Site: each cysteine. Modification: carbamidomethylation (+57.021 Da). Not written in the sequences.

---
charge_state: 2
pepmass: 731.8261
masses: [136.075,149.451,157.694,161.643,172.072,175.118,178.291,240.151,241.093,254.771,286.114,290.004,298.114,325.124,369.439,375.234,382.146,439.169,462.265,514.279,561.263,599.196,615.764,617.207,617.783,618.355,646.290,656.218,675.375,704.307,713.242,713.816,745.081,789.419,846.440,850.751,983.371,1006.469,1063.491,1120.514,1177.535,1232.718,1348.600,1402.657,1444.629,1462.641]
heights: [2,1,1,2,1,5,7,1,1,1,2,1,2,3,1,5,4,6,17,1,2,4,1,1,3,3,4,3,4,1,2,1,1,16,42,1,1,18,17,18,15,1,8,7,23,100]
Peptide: GGGGGGGGCGGGGGVSSLR - almost certain, 99%
Mods: only the fixed ones | Calculated mass: 1461.6379 Da | Error: -0.2 ppm | Explained intensity: 83% | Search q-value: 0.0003 | Source protein: Keratin, type I cytoskeletal 10 (KRT10, P13645) | Location: 17-35 | Peptide ends: one end was not made by the enzyme | Order taken from the database: G14-V15, S17-L18
Fragment assignments:
mz,ion
172.072,b3
175.118,y1
286.114,b5
325.124,b6-H2O
375.234,y3
382.146,b7-H2O
439.169,b8-H2O
462.265,y4
599.196,b9-H2O
617.207,b9
617.783,y15++
618.355,y6
646.290,y16++
656.218,b10-H2O
675.375,y7
713.242,b11-H2O
789.419,y9
846.440,y10
983.371,b15-H2O
1006.469,y11
1063.491,y12
1120.514,y13
1177.535,y14
1348.600,y17
1462.641,prec

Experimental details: Species: Mus musculus. The sample: material: CD4+ effector T cells; extract: Strep-Tactin affinity purification of PD-1 complexes. Protein cleavage by trypsin. The measurements were made on Orbitrap Fusion Lumos. Where isotope peaks gave a fragment's charge, it was converted to its singly charged m/z.